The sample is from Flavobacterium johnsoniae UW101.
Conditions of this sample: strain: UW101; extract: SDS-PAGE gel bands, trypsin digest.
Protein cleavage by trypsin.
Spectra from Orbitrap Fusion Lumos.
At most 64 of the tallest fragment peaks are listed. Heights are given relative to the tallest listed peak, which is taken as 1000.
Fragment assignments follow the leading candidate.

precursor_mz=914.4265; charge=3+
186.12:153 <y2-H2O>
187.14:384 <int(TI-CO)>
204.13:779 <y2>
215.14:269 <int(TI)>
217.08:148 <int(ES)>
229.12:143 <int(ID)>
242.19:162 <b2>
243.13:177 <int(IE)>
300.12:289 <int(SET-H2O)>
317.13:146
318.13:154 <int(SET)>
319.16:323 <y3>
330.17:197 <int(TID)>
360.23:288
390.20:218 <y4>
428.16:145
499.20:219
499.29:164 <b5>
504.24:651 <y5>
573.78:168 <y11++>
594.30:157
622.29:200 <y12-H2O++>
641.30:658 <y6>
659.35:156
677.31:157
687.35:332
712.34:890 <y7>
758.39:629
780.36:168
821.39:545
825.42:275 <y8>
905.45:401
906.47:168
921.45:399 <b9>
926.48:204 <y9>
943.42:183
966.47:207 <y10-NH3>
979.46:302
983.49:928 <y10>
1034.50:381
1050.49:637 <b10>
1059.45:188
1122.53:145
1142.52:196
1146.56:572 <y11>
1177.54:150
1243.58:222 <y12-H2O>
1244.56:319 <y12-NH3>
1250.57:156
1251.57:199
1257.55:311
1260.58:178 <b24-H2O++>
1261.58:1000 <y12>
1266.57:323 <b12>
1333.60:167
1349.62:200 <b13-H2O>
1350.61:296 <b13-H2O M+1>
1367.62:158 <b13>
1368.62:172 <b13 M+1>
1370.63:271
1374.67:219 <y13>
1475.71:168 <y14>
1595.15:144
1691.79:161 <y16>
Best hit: KIEGAGM(+15.99)AFESETIDYGTIAHNADGK (0.99)
PTMs: oxidation on M7 | Chemical formula: C117H181N31O43S | Theoretical neutral mass: 2740.2650 Da | Precursor error: -2.7 ppm | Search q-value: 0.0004 | From protein: DUF1573 domain-containing protein (Fjoh_1722, A5FJ62) | Taxon: Flavobacterium johnsoniae | Neutral mass: 2740.258 Da | Termini: one end was not made by the enzyme | Order not fixed by the main ion series: K1-I2, E3-A5, G6-F9, S11-E12, G25-K26